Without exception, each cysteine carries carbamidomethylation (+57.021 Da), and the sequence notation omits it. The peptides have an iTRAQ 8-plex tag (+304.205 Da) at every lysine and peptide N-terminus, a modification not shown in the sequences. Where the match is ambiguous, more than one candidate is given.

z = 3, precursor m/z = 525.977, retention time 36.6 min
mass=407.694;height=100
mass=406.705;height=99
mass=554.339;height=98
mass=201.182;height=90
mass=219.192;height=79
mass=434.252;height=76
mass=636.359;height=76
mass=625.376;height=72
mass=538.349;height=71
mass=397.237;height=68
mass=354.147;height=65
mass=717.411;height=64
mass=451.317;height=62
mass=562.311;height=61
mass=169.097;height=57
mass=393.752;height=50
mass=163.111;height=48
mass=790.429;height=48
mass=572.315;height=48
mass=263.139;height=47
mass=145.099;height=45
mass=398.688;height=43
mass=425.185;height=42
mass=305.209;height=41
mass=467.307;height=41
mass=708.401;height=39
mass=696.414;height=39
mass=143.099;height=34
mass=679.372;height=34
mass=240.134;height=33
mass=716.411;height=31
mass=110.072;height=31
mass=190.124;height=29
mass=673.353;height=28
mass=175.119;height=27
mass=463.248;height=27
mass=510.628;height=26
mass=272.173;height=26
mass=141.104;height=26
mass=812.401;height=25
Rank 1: EQIDLISK with a sodium ion in place of a proton (+21.982 Da); the site is not settled (weak, 40%)
Observed mass: 1574.909 Da
Assignments:
  434.252 b1+
  538.349 y2+
  451.317 y1+
  562.311 b2+
  305.209 tag ion
  812.401 b4+

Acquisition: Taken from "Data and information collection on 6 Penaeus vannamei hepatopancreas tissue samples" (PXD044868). This sample is of Penaeus vannamei origin. Sample details: material: hepatopancreas; treatment: white spot syndrome virus infection; time: 12 h post infection. The proteins had been digested by trypsin. Mass spectrometer used: Q Exactive HF.